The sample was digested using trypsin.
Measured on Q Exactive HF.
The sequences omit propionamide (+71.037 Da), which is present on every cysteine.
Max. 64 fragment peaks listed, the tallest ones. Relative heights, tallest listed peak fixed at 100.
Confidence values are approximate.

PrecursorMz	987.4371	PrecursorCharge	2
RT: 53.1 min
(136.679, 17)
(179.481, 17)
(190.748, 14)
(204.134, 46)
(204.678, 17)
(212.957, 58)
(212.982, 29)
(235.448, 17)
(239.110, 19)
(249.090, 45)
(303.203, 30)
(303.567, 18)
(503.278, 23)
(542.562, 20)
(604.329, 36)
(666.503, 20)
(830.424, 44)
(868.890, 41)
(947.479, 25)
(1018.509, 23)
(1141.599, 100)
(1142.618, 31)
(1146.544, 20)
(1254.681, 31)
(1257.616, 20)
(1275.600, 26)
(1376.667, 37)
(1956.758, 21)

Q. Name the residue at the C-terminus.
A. Lysine, K.

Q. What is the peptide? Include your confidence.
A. M[Oxidation]TDSFTEQADQ[Deamidated]VTAEVGK
Confidence: 95%

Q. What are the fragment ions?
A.
y(2)+ 204.134
b(2)+ 249.090
y(3)+ 303.203
y(5)+ 503.278
y(6)+ 604.329
y(9)+ 947.479
y(10)+ 1018.509
y(11)+ 1146.544
y(12)-H2O+ 1257.616
y(12)+ 1275.600
y(13)+ 1376.667

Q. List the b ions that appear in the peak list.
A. b2.

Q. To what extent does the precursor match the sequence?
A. m/z (calc) = 987.4359; error = +1.3 ppm.